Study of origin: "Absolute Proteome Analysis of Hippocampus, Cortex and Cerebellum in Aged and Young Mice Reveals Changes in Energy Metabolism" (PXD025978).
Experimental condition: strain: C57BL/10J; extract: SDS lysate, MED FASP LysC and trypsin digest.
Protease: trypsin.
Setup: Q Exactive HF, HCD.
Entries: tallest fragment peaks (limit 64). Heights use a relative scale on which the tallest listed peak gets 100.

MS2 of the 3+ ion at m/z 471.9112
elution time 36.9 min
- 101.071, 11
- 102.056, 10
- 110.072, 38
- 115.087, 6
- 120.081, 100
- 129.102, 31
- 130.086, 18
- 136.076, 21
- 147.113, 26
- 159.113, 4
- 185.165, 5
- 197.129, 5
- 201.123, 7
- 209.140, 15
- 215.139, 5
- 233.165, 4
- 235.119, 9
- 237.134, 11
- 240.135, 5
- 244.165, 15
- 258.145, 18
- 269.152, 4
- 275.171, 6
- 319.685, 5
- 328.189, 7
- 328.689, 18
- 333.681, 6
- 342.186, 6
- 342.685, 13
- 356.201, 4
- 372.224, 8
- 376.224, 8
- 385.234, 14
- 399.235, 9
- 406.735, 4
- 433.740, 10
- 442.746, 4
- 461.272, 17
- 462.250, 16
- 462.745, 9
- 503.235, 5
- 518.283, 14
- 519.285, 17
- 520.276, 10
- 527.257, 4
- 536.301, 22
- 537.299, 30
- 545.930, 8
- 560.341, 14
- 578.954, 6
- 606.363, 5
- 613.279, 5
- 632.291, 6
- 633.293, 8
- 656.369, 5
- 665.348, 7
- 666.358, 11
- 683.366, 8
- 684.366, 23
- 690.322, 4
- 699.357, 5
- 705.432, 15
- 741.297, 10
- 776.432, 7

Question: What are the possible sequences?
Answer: HPSSTQCLVSVQK
Assignment confidence: 0.99

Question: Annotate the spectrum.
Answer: y1 (147.113), y2 (275.171), y4 (461.272), y5 (560.341), y7 (776.432), b2 (235.119), b7 (741.297), y1-H2O (129.102), y1-NH3 (130.086), y2-NH3 (258.145), immonium Q (101.071), immonium H (110.072)